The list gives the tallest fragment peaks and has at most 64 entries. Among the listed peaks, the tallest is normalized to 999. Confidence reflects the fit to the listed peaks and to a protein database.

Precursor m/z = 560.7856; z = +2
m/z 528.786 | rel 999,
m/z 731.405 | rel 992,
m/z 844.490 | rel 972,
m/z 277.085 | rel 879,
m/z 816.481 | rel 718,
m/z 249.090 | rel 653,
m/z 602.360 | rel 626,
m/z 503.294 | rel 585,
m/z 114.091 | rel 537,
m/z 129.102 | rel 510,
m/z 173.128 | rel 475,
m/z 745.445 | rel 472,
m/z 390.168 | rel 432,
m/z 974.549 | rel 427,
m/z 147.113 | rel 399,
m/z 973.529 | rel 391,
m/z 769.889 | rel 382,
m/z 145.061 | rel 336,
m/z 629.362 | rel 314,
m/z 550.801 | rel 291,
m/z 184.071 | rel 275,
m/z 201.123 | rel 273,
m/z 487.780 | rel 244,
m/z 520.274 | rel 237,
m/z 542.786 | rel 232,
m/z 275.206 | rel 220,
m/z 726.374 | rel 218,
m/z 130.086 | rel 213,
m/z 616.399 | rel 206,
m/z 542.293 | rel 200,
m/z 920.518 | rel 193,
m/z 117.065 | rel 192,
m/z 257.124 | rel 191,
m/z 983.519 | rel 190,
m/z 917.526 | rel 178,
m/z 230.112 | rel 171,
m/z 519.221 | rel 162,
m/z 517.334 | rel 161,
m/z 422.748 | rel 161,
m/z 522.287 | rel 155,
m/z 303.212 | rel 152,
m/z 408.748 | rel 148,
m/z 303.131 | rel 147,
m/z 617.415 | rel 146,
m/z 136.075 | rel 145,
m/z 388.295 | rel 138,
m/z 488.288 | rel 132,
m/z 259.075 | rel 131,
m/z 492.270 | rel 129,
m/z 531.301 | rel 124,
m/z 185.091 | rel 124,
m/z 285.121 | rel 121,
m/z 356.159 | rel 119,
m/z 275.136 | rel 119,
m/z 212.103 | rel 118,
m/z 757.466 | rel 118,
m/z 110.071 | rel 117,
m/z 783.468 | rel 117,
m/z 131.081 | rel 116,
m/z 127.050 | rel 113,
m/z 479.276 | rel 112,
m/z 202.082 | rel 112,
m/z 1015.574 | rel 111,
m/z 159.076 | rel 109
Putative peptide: M(ox)ELEVAERK
Probability correct: 99%
Also possible: none close
Calculated mass: 1119.5594 Da
Cleavages seen: 7 of 8
Protein: Golgin subfamily B member 1 (GOLGB1, Q14789)
Taxon: Homo sapiens
Observed mass: 1119.557 Da
Marked peaks:
m/z 528.786 | rel 999 | ion p-CH4SO 2+,
m/z 731.405 | rel 992 | ion y6,
m/z 844.490 | rel 972 | ion y7,
m/z 277.085 | rel 879 | ion b2,
m/z 816.481 | rel 718 | ion unassigned,
m/z 249.090 | rel 653 | ion a2,
m/z 602.360 | rel 626 | ion y5,
m/z 503.294 | rel 585 | ion y4,
m/z 114.091 | rel 537 | ion unassigned,
m/z 129.102 | rel 510 | ion y1-H2O,
m/z 173.128 | rel 475 | ion unassigned,
m/z 745.445 | rel 472 | ion unassigned,
m/z 390.168 | rel 432 | ion b3,
m/z 974.549 | rel 427 | ion unassigned,
m/z 147.113 | rel 399 | ion y1,
m/z 973.529 | rel 391 | ion y8,
m/z 769.889 | rel 382 | ion unassigned,
m/z 145.061 | rel 336 | ion unassigned,
m/z 629.362 | rel 314 | ion unassigned,
m/z 550.801 | rel 291 | ion unassigned,
m/z 184.071 | rel 275 | ion unassigned,
m/z 201.123 | rel 273 | ion unassigned,
m/z 487.780 | rel 244 | ion unassigned,
m/z 520.274 | rel 237 | ion unassigned,
m/z 542.786 | rel 232 | ion unassigned,
m/z 275.206 | rel 220 | ion unassigned,
m/z 726.374 | rel 218 | ion unassigned,
m/z 130.086 | rel 213 | ion y1-NH3,
m/z 616.399 | rel 206 | ion unassigned,
m/z 542.293 | rel 200 | ion unassigned,
m/z 920.518 | rel 193 | ion unassigned,
m/z 117.065 | rel 192 | ion unassigned,
m/z 257.124 | rel 191 | ion unassigned,
m/z 983.519 | rel 190 | ion unassigned,
m/z 917.526 | rel 178 | ion unassigned,
m/z 230.112 | rel 171 | ion unassigned,
m/z 519.221 | rel 162 | ion unassigned,
m/z 517.334 | rel 161 | ion unassigned,
m/z 422.748 | rel 161 | ion y7 2+,
m/z 522.287 | rel 155 | ion unassigned,
m/z 303.212 | rel 152 | ion y2,
m/z 408.748 | rel 148 | ion unassigned,
m/z 303.131 | rel 147 | ion unassigned,
m/z 617.415 | rel 146 | ion unassigned,
m/z 136.075 | rel 145 | ion unassigned,
m/z 388.295 | rel 138 | ion unassigned,
m/z 488.288 | rel 132 | ion unassigned,
m/z 259.075 | rel 131 | ion b2-H2O,
m/z 492.270 | rel 129 | ion unassigned,
m/z 531.301 | rel 124 | ion unassigned,
m/z 185.091 | rel 124 | ion unassigned,
m/z 285.121 | rel 121 | ion unassigned,
m/z 356.159 | rel 119 | ion unassigned,
m/z 275.136 | rel 119 | ion unassigned,
m/z 212.103 | rel 118 | ion unassigned,
m/z 757.466 | rel 118 | ion unassigned,
m/z 110.071 | rel 117 | ion unassigned,
m/z 783.468 | rel 117 | ion unassigned,
m/z 131.081 | rel 116 | ion unassigned,
m/z 127.050 | rel 113 | ion unassigned,
m/z 479.276 | rel 112 | ion unassigned,
m/z 202.082 | rel 112 | ion unassigned,
m/z 1015.574 | rel 111 | ion unassigned,
m/z 159.076 | rel 109 | ion unassigned

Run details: The biological source of the sample is Homo sapiens. Proteins were subjected to digestion with trypsin. Peptides were fragmented with HCD.